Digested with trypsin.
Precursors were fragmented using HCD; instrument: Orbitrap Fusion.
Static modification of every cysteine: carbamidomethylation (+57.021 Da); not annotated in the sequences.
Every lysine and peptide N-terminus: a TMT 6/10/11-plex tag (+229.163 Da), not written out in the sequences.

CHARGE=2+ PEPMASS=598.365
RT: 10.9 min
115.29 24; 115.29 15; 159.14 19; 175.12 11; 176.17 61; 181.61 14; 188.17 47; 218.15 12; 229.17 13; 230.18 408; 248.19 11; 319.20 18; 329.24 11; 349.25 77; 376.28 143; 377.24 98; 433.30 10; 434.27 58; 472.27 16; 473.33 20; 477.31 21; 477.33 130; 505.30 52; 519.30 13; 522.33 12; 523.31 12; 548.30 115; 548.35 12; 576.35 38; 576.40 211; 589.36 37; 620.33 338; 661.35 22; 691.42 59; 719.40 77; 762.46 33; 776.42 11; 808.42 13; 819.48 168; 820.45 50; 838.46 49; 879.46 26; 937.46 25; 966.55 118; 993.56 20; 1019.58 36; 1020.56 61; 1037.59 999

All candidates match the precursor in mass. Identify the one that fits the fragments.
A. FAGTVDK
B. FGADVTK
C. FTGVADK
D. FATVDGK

B, peptide FGADVTK.

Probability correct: 99%
Annotated peaks:
376.28  y1
477.33  y2
576.40  y3
691.42  y4
762.46  y5
819.48  y6
377.24  b1
434.27  b2
505.30  b3
620.33  b4
719.40  b5
820.45  b6
349.25  a1
477.31  a3
589.36  p-H2O 2+